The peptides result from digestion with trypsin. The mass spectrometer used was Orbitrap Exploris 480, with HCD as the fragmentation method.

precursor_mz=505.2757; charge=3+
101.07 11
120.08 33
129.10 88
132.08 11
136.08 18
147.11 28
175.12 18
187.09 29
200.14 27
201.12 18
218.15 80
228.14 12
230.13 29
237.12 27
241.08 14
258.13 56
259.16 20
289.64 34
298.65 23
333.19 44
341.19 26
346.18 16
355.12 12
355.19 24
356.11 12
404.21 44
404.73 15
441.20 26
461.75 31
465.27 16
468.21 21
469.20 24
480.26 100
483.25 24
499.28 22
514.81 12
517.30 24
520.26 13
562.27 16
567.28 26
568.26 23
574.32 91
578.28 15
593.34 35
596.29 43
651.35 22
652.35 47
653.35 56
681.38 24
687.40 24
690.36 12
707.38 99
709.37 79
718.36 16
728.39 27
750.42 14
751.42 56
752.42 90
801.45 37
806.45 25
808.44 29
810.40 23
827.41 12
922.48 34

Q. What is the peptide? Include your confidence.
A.
#1 QEDIVKNLGIADAK | 90%

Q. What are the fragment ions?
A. 574.32 y(6) | 129.10 y(1)-H2O | 218.15 y(2) | 404.21 y(4) | 801.45 y(8) | 147.11 y(1) | 200.14 y(2)-H2O | 567.28 b(5)-H2O | 517.30 y(5) | 687.40 y(7) | 469.20 b(4)-NH3 | 810.40 b(7)-NH3 | 568.26 b(5)-NH3 | 468.21 b(4)-H2O | 259.16 y(5)++ | 201.12 y(2)-NH3 | 465.27 y(9)++ | 241.08 b(2)-NH3 | 514.81 y(10)++ | 355.12 b(3)-H2O | 356.11 b(3)-NH3 | 101.07 a(1)

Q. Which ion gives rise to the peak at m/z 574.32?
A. At m/z 574.32 the ion is y(6), which denotes the last 6 residues (GIADAK), charge 1+.